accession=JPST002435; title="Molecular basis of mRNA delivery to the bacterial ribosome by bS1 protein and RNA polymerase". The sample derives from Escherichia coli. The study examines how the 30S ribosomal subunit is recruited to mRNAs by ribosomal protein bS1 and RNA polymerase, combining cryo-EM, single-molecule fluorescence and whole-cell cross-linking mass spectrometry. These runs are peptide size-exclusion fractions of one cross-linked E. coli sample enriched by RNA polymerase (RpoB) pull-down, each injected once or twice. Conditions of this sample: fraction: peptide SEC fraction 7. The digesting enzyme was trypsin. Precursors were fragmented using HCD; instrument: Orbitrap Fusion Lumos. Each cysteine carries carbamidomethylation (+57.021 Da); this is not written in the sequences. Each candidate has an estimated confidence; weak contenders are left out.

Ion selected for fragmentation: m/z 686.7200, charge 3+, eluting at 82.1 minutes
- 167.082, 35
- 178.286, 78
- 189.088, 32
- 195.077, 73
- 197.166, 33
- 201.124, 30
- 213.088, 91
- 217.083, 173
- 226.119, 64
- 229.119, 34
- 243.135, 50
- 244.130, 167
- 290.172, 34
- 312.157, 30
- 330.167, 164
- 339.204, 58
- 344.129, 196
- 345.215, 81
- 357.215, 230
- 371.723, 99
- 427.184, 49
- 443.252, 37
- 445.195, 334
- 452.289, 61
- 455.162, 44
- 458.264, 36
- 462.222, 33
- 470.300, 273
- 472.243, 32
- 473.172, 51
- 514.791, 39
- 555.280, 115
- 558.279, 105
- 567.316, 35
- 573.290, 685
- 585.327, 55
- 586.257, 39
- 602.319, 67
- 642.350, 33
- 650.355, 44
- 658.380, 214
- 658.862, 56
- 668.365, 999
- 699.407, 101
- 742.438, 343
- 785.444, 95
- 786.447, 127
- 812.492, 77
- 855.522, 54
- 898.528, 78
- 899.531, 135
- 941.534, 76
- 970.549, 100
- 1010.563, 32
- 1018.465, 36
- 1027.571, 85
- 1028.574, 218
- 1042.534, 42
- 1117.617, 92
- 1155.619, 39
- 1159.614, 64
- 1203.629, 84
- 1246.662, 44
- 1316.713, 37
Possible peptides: {"VKVGDTVIEFDLPLLEE[+14.0157]K": 0.35}
Measured neutral mass: 2057.138 Da
Peak assignments:
742.438  y6
699.407  b7
970.549  y8
371.723  y6++
1117.617  y9
1203.629  b11
812.492  b8
941.534  b9
602.319  b11++
658.862  b12++
855.522  y7
1246.662  y10
1316.713  b12
290.172  y2